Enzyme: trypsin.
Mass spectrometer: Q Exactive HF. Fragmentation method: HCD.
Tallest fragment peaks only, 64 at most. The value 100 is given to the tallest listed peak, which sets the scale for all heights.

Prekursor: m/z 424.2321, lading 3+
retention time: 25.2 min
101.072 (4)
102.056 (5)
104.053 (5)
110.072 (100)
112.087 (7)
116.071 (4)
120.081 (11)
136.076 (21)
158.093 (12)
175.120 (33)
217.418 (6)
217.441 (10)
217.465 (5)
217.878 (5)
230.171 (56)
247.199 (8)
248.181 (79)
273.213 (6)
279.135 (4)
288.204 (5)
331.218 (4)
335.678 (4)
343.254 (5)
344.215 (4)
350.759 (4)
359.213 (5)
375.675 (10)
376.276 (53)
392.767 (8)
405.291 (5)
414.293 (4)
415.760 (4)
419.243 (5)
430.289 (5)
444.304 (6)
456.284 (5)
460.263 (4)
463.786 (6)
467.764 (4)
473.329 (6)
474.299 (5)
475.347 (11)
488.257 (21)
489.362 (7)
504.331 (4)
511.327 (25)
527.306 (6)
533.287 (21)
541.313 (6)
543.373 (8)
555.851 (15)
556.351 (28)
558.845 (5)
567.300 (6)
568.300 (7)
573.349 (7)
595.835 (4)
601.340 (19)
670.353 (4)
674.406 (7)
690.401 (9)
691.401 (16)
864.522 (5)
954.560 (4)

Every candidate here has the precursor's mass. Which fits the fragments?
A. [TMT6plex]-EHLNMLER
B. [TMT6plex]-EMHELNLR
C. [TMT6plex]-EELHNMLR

Answer C: [TMT6plex]-EELHNMLR.

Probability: 99%
Fragment ions:
| m/z | ion |
|---|---|
| 102.056 | imm. E |
| 104.053 | imm. M |
| 110.072 | imm. H |
| 112.087 | imm. R-NH3 |
| 158.093 | y1-NH3 |
| 175.120 | y1 |
| 230.171 | intact tag |
| 288.204 | y2 |
| 331.218 | a1 |
| 335.678 | y5++ |
| 359.213 | b1 |
| 419.243 | y3 |
| 460.263 | a2 |
| 488.257 | b2 |
| 533.287 | y4 |
| 573.349 | a3 |
| 601.340 | b3 |
| 670.353 | y5 |